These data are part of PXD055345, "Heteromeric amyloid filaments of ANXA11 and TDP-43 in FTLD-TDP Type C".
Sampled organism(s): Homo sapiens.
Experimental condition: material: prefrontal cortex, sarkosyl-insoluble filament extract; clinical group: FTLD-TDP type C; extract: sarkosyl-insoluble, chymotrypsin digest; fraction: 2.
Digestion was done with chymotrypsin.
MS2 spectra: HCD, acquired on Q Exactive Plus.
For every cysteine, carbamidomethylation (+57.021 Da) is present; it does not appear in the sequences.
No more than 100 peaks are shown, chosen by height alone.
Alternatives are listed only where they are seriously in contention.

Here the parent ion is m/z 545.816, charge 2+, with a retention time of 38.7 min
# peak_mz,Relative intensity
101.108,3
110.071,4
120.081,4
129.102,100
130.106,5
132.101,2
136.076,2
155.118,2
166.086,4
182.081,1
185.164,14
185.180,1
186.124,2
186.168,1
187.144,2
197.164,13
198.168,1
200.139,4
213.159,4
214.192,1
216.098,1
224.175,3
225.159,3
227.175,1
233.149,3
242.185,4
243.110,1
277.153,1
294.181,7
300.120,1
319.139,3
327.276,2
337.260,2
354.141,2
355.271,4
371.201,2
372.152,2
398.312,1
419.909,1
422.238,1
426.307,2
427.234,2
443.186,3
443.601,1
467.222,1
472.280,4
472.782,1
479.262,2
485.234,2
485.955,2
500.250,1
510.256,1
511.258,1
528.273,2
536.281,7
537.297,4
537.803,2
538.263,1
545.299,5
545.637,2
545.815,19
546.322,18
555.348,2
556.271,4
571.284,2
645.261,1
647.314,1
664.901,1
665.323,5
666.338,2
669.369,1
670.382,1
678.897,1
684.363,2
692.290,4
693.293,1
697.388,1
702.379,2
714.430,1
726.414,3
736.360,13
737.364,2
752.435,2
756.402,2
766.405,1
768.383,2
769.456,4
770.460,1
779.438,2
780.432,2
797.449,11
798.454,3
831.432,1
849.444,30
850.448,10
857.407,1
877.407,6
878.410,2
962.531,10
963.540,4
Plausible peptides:
* KILAEGGGAKF (high)
PTMs: none; Share of listed intensity explained: 45%; Bond coverage: 10 of 10; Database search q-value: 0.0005; Protein match: Elongation factor Tu, mitochondrial (TUFM, P49411); Residues: 82-92; Organism: Homo sapiens
Peak identities:
ion	m/z
a1	101.108
imm. F	120.081
y1	166.086
a2	214.192
b2-H2O	224.175
b2-NH3	225.159
b2	242.185
int(GGGA)	243.110
y2-NH3	277.153
y2	294.181
a3	327.276
b3-H2O	337.260
b3	355.271
a4	398.312
y4	422.238
b4	426.307
y5	479.262
y6	536.281
precursor-NH3 2+	537.297
precursor-NH3 2+ isotope	537.803
precursor 2+	545.815
precursor 2+ isotope	546.322
b5	555.348
y7-H2O	647.314
y7	665.323
b8	726.414
y8	736.360
y8 isotope	737.364
a9	769.456
a9 isotope	770.460
b9-H2O	779.438
b9	797.449
b9 isotope	798.454
y9-H2O	831.432
y9	849.444
y9 isotope	850.448
y10	962.531
y10 isotope	963.540